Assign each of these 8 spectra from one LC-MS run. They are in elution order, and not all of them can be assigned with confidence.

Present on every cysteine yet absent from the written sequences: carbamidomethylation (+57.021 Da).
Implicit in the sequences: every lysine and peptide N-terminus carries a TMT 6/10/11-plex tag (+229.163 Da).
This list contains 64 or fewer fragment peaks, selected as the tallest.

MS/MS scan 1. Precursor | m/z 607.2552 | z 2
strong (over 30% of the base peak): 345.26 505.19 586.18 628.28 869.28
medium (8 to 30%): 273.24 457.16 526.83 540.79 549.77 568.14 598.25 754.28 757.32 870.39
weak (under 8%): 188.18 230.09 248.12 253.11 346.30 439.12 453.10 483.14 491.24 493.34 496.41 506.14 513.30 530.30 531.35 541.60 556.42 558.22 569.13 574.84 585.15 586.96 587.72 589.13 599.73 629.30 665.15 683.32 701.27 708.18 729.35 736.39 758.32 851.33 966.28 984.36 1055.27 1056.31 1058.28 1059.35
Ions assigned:
457.16 → y4
586.18 → y5
869.28 → y8
345.26 → b1
628.28 → b4
757.32 → b5
568.14 → y5-H2O
754.28 → y7-H2O
851.33 → y8-H2O
598.25 → prec-H2O²⁺
569.13 → y5-H2O isotope
629.30 → b4 isotope
758.32 → b5 isotope
870.39 → y8 isotope
Ranked matches: {"DPADETEAD with a sodium ion in place of a proton (+21.982 Da) (unlocalised)": "90%"}

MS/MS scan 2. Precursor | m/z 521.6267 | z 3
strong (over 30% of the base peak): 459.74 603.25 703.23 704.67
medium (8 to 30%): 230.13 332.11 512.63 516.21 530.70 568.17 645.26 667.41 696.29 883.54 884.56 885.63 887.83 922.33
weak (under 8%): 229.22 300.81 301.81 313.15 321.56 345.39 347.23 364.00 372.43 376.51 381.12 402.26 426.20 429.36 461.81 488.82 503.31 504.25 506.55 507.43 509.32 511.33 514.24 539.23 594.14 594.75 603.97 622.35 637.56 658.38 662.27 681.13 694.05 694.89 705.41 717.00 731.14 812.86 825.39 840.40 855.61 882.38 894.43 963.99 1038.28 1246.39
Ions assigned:
568.17 → y8²⁺
429.36 → b2
516.21 → b3
667.41 → b4
426.20 → b6²⁺
922.33 → b7
461.81 → b7²⁺
530.70 → b8²⁺
Ranked matches: {"AQSELAAHQK and a sodium ion in place of a proton (+21.982 Da), position not fixed by the fragments": "40%"}

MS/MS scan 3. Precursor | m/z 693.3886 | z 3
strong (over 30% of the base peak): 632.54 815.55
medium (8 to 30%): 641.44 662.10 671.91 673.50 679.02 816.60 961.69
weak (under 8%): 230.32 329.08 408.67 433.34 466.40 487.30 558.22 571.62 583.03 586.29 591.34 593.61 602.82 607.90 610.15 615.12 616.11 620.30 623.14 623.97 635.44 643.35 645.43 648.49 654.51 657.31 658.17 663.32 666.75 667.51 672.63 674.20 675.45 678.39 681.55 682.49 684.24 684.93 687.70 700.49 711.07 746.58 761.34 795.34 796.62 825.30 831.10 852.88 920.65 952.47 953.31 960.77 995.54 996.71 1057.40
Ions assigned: -
Ranked matches: unassigned

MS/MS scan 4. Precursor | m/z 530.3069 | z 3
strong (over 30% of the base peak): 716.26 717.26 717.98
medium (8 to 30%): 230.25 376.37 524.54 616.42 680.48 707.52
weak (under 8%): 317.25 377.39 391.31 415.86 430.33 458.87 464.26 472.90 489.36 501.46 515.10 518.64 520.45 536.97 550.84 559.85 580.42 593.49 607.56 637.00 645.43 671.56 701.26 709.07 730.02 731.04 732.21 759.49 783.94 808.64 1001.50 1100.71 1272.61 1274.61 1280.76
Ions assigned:
376.37 → y1
489.36 → y2
645.43 → y3
580.42 → y7²⁺
637.00 → y8²⁺
472.90 → b6²⁺
550.84 → b7²⁺
607.56 → b8²⁺
524.54 → prec-H2O³⁺
377.39 → y1 isotope
Ranked matches: {"SLEFSERLK with a sodium ion in place of a proton (+21.982 Da) (unlocalised)": "40%"}

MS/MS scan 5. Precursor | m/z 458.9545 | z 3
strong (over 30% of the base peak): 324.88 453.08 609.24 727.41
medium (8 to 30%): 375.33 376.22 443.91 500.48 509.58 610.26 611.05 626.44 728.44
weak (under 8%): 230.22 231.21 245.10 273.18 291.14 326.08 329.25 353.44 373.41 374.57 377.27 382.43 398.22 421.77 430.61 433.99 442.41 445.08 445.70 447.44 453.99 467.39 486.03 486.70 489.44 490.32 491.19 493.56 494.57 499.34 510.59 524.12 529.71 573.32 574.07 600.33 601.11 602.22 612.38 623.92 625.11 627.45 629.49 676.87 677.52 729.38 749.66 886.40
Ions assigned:
376.22 → y1
489.44 → y2
626.44 → y3
467.39 → y6²⁺
524.12 → y7²⁺
329.25 → b1
612.38 → b4
375.33 → b5²⁺
443.91 → b6²⁺
500.48 → b7²⁺
453.08 → prec-H2O³⁺
377.27 → y1 isotope
490.32 → y2 isotope
627.45 → y3 isotope
Ranked matches: {"VIGIDHIK plus a sodium ion in place of a proton (+21.982 Da), site not determined": "90%"}

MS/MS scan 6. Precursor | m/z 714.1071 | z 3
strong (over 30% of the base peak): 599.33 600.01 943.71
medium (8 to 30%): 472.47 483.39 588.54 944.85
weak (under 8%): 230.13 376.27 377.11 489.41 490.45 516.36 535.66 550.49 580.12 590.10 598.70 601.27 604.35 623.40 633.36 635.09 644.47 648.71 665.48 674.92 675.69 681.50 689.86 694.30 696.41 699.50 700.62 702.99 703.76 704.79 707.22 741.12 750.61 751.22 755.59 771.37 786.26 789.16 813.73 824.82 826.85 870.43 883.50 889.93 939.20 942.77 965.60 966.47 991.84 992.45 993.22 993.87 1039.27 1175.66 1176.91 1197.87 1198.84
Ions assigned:
376.27 → y1
489.41 → y2
1175.66 → y8
588.54 → y8²⁺
600.01 → y11³⁺
965.60 → b4
483.39 → b4²⁺
472.47 → y2-NH3
377.11 → y1 isotope
966.47 → b4 isotope
Ranked matches: {"LKQDPPIIHELK with a sodium ion in place of a proton (+21.982 Da) (unlocalised)": "90%"}
Protein match: DnaJ homolog subfamily B member 4 (Dnajb4, Q9D832); Location: 154-165

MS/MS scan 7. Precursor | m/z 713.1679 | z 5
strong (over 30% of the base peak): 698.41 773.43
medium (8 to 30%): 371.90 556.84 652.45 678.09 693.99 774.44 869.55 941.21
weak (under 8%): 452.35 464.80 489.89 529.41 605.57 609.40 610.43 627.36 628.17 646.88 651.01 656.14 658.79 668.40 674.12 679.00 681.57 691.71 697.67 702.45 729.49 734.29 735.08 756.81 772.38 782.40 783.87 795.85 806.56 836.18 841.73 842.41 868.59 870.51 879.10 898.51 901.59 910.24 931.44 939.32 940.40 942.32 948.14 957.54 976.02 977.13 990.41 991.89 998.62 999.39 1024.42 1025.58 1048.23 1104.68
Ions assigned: -
Ranked matches: unidentified

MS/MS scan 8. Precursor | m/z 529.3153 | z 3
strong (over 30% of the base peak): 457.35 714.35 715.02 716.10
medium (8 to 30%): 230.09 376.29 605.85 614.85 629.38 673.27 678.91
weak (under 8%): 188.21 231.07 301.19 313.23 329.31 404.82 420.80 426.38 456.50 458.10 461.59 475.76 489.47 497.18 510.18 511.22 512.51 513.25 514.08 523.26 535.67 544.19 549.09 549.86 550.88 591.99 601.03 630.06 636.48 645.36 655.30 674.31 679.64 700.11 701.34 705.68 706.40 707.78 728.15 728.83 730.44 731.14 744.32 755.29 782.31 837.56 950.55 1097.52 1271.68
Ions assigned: -
Ranked matches: no peptide assigned

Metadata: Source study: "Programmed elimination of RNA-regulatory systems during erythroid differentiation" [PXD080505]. The study's record names Homo sapiens and Mus musculus. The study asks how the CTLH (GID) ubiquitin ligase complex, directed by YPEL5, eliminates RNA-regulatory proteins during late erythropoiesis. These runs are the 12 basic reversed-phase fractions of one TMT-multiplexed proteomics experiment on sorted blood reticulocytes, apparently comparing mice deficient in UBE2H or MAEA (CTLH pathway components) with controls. The sample: material: sorted blood reticulocytes; method: TMT multiplexed, SPS-MS3 with FAIMS; fraction: BPRP fraction 01. The enzyme used for digestion was trypsin. Fragmentation: CID. The fragment scans are low resolution (about ±0.5 m/z).